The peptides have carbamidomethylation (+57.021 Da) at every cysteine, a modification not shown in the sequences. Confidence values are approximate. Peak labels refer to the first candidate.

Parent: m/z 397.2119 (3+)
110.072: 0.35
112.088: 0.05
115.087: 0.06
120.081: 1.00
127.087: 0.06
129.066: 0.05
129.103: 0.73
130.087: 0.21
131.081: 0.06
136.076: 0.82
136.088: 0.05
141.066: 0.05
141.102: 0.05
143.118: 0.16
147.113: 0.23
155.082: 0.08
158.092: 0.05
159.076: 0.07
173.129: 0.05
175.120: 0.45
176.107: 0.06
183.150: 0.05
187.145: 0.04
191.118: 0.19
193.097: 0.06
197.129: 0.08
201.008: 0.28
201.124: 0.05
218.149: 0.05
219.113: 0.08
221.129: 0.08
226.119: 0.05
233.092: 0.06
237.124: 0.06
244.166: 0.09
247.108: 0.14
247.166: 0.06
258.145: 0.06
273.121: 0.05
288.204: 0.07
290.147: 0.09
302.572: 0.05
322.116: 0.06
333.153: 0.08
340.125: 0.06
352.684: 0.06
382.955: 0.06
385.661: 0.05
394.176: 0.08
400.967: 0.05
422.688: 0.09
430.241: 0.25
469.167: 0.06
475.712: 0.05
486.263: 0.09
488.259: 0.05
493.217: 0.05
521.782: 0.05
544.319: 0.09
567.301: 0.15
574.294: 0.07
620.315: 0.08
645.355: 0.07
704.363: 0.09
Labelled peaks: 120.081 = imm(F), 175.120 = y1, 110.072 = imm(H), 430.241 = y4, 191.118 = a2, 567.301 = y5, 704.363 = y6, 219.113 = b2, 352.684 = y6 2+, 112.088 = imm(R-NH3), 521.782 = y10 2+, 226.119 = AGP internal, 158.092 = y1-NH3
Leading candidate: FAGPIHHPTGR
Probability correct: 0.99
Mods: none
Theoretical neutral mass: 1188.6152 Da
Matched intensity: 34%
Protein match: Nipped-B protein (GEV33_009693, A0A8J6HFA6)

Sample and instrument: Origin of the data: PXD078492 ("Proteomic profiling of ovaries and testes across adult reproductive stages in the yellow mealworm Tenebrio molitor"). The sample was prepared from Tenebrio molitor. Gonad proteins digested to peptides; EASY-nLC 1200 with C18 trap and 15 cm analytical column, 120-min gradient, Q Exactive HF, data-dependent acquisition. Recorded for this sample: material: ovary; time: 1 days post-eclosion. Proteins were proteolysed with trypsin. Spectra from Q Exactive HF, fragmentation method HCD.